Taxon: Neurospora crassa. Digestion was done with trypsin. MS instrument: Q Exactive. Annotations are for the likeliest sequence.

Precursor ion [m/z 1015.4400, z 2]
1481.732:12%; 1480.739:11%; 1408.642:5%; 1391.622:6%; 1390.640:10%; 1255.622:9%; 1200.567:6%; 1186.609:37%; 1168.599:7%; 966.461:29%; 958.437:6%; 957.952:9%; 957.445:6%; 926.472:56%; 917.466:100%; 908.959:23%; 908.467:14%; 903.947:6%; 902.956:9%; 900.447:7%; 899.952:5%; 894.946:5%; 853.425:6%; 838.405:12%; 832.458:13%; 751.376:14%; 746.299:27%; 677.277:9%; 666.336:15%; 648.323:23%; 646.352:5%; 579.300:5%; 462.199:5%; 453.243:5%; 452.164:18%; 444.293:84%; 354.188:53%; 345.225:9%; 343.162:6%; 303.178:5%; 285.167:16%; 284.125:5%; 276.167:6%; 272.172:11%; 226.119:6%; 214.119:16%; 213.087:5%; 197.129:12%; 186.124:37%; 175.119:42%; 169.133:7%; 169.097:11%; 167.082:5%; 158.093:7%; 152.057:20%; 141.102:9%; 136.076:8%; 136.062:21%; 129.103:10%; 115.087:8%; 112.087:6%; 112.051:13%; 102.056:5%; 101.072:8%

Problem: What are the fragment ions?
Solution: 444.293 [y(4)], 354.188 [b(4)-98], 175.119 [y(1)], 1186.609 [y(11)], 966.461 [p-98(2+)], 746.299 [b(7)-98], 452.164 [b(4)], 285.167 [b(3)], 832.458 [y(8)], 1481.732 [y(14)-98 13C], 1480.739 [y(14)-98], 345.225 [y(3)], 1255.622 [y(12)-98], 677.277 [b(6)], 101.072 [a(2)], 158.093 [y(1)-17], 1168.599 [y(11)-18], 112.087 [Imm-R-17], 579.300 [b(6)-98], 102.056 [Imm-E], 646.352 [y(6)]

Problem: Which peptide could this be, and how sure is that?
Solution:
1. GARS[+79.9663]PQS[+79.9663]PQESVSDVGLR: 0.99

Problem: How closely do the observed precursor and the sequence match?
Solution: The calculated m/z is 1015.4406, so the error is -0.6 ppm.